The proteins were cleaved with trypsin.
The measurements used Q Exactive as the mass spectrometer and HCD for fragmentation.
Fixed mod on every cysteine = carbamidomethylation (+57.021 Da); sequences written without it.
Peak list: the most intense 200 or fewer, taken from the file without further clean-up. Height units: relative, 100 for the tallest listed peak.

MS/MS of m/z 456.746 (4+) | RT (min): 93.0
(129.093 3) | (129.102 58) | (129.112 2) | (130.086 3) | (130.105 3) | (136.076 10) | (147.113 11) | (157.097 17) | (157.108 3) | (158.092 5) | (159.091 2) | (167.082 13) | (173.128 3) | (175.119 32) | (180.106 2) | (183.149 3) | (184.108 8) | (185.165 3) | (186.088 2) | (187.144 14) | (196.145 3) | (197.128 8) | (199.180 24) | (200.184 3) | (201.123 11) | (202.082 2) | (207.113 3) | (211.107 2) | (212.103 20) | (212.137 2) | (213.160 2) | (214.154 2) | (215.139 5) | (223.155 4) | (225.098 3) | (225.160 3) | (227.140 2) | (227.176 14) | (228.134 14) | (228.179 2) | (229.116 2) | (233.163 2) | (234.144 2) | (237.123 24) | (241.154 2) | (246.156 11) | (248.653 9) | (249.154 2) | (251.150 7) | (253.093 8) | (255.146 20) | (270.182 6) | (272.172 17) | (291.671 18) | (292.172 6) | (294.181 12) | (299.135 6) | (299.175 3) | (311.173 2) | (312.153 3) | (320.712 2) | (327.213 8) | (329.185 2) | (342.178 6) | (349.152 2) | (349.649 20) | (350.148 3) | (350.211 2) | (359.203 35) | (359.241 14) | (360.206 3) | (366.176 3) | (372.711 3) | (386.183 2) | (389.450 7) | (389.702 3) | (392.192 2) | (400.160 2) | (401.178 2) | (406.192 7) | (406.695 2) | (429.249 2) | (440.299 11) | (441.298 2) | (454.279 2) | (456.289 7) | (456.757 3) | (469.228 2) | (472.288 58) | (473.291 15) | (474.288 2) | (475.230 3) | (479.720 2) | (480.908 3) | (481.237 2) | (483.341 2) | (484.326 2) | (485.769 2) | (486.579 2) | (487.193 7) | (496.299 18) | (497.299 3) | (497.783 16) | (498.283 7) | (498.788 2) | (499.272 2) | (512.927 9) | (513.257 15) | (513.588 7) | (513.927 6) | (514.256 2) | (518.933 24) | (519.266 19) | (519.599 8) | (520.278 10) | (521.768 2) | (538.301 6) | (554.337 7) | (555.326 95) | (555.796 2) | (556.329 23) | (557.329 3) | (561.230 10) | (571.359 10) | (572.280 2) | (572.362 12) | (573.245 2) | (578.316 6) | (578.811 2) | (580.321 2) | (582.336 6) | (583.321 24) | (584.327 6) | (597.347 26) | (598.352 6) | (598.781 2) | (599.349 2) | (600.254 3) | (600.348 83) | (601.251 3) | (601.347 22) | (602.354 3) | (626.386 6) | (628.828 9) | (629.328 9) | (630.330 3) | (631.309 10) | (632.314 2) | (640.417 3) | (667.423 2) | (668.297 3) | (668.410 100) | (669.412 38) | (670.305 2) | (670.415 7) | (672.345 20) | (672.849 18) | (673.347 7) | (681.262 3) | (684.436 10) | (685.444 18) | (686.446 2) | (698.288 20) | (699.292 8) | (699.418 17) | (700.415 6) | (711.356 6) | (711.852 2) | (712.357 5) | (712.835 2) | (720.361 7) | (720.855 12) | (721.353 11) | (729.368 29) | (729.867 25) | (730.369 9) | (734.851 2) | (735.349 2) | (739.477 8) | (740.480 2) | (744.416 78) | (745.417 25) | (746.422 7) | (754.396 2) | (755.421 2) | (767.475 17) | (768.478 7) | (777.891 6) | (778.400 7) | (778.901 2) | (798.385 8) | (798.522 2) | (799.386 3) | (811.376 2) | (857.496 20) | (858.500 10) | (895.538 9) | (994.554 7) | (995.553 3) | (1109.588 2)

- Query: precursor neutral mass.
  The neutral mass is 1822.955 Da, from (m/z − 1.00728) × 4.

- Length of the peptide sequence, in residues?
  Its length is 16 residues.

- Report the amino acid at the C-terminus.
  Arginine, written R.

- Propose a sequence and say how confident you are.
  GVIPNSFDHIFTHIAR (99%)

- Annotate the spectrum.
  129.102 a2, 129.112 immonium R, 130.105 a2 M+1, 157.097 b2, 157.108 y1-H2O, 158.092 y1-NH3, 175.119 y1, 246.156 y2, 248.653 y4(2+), 249.154 y4(2+) M+1, 270.182 b3, 299.135 int PNS, 299.175 y5(2+), 349.152 int NSF, 359.241 y3, 366.176 int DHI, 372.711 y6(2+), 386.183 int FTH, 389.450 y13(4+), 389.702 y13(4+) M+1, 400.160 int FDH, 429.249 y7(2+), 475.230 b9-H2O(2+), 486.579 y12(3+), 487.193 int SFDH, 496.299 y4, 497.299 y4 M+1, 497.783 y8(2+), 498.283 y8(2+) M+1, 498.788 y8(2+) M+2, 518.933 y13(3+), 519.266 y13(3+) M+1, 519.599 y13(3+) M+2, 561.230 int PNSFD, 580.321 y5-NH3, 597.347 y5, 598.352 y5 M+1, 628.828 y10(2+), 629.328 y10(2+) M+1, 672.345 y11(2+), 672.849 y11(2+) M+1, 673.347 y11(2+) M+2, 698.288 int PNSFDH, 699.292 int PNSFDH M+1, 720.361 y12-H2O(2+), 720.855 y12-NH3(2+), 721.353 y12-NH3(2+) M+1, 729.368 y12(2+), 729.867 y12(2+) M+1, 730.369 y12(2+) M+2, 744.416 y6, 745.417 y6 M+1, 746.422 y6 M+2, 777.891 y13(2+), 857.496 y7, 858.500 y7 M+1, 994.554 y8, 995.553 y8 M+1, 1109.588 y9